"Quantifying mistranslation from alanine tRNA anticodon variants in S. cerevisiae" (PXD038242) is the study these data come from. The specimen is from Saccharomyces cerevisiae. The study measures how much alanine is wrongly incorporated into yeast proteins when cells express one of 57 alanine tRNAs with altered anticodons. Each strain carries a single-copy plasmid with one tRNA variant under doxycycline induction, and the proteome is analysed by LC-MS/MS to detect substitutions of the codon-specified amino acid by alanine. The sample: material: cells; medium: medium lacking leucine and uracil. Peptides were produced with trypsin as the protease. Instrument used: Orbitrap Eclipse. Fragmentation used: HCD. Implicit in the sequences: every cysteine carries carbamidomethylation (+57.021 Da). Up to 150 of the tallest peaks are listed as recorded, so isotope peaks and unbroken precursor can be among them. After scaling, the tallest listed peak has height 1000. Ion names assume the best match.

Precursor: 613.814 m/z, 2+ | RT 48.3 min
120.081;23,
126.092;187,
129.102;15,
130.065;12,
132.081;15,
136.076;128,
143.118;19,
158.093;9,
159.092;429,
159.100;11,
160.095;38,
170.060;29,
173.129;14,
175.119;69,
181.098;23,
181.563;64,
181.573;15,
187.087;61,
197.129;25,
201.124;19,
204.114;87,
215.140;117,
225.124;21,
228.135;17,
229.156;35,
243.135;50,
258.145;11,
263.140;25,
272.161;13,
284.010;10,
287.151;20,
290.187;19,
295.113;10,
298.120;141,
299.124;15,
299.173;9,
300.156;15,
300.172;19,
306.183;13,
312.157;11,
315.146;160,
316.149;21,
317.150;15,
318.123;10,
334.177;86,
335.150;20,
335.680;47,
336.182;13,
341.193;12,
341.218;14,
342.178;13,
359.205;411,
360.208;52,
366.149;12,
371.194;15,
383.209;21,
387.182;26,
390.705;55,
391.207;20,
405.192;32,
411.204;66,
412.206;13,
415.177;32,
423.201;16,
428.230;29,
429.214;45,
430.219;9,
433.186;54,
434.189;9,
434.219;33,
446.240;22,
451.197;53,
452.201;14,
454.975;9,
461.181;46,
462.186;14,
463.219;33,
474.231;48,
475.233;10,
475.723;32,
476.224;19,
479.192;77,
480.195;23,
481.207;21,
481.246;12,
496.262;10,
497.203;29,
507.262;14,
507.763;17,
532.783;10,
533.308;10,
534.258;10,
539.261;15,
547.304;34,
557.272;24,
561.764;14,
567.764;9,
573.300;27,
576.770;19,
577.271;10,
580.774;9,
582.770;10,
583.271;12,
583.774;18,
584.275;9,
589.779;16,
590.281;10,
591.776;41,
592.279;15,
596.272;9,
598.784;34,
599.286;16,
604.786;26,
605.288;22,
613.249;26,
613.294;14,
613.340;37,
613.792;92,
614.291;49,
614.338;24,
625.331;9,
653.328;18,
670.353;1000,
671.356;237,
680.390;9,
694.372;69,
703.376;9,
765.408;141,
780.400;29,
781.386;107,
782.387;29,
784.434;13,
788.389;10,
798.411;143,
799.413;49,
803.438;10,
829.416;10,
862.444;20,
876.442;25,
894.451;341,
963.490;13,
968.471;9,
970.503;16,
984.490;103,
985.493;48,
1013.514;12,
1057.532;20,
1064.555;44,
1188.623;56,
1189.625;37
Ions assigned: 175.12 (y1) | 359.21 (y3) | 474.23 (y4) | 573.30 (y5) | 287.15 (y5 2+) | 670.35 (y6) | 335.68 (y6 2+) | 798.41 (y7) | 984.49 (y8) | 243.14 (b2) | 429.21 (b3) | 557.27 (b4) | 158.09 (y1-NH3) | 341.19 (y3-H2O) | 342.18 (y3-NH3) | 653.33 (y6-NH3) | 780.40 (y7-H2O) | 781.39 (y7-NH3) | 390.71 (y7-H2O 2+) | 225.12 (b2-H2O) | 411.20 (b3-H2O) | 539.26 (b4-H2O) | 215.14 (a2) | 197.13 (internal-PV) | 300.17 (internal-LW) | 312.16 (internal-PVD) | 315.15 (internal-WQ) | 428.23 (internal-LWQ) | 159.09 (imm. W) | 160.10 (imm. W isotope) | 316.15 (internal-WQ isotope) | 336.18 (y6 2+ isotope) | 360.21 (y3 isotope) | 391.21 (y7-H2O 2+ isotope) | 412.21 (b3-H2O isotope) | 430.22 (b3 isotope) | 475.23 (y4 isotope) | 671.36 (y6 isotope) | 782.39 (y7-NH3 isotope) | 799.41 (y7 isotope) | 985.49 (y8 isotope)
Candidate peptides: {"ELWQPVDPSR": 0.99}
Mods: none | Calculated monoisotopic mass: 1225.6091 Da | Share of listed intensity explained: 52% | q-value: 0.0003 | Protein: Protein HRI1 (HRI1, Q05905) | Position in protein: 127-136 | Precursor neutral mass: 1225.613 Da